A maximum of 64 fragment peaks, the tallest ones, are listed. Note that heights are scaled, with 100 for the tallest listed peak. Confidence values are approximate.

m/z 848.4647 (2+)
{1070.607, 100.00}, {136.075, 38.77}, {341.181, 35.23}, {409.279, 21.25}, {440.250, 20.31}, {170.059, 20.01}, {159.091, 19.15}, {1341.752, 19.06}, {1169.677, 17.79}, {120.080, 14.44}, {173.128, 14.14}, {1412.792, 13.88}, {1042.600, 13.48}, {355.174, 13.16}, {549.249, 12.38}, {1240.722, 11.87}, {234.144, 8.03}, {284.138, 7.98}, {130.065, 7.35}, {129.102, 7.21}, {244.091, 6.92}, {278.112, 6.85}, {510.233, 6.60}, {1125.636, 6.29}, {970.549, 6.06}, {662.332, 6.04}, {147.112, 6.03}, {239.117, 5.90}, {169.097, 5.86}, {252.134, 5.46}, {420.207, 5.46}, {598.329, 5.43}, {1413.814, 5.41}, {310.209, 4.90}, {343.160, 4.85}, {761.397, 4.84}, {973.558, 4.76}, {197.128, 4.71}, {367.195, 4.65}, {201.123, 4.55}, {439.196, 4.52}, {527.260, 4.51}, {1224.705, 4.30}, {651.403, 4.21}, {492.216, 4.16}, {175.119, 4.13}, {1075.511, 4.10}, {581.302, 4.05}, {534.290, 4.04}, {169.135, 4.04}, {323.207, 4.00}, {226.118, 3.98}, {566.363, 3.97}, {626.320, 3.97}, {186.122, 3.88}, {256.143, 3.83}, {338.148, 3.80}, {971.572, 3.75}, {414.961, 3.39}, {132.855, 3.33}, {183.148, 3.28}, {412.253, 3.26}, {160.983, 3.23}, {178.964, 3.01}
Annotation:
147.112 y1 +K
234.144 y2 +S
420.207 y4 +GE
549.249 y5 +E
662.332 y6 +I
761.397 y7 +V
973.558 y9 +VI
1070.607 y10 +P
1169.677 y11 +V
1240.722 y12 +A
1341.752 y13 +T
1412.792 y14 +A
284.138 b2 +WP
355.174 b3 +A
527.260 b5 +TA
626.320 b6 +V
129.102 y1-H2O
256.143 a2
598.329 a6
169.097 internal PA
169.135 internal VP-CO
197.128 internal VP
310.209 internal PVI
341.181 internal PATA
409.279 internal VPVI
440.250 internal PATAV
651.403 internal PVIVIE
159.091 Imm-W
Likeliest peptide: WPATAVPVIVIEGESK
Est. probability: 0.90
PTMs: none
Elemental formula: C79H126N18O23
Share of listed intensity explained: 61%
Cleavages seen: 12 of 15
Protein match: Exostosin-1 (Ext1, P97464)
Location: 529-544
Species: Mus musculus
Neutral mass: 1694.915 Da
Order not shown by the fragments: W1-P2, V8-I9, G13-E14

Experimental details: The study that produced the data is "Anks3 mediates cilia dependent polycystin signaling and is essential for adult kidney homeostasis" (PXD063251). Biological source: Mus musculus. Experimental condition: strain: Pkd1 flox/flox; Pax8rtTA; TetOCre; material: primary kidney cell culture; extract: anti-Anks3 immunoprecipitate, 75 kDa gel band. Protein cleavage by trypsin. The experiment used Q Exactive Plus as its mass spectrometer.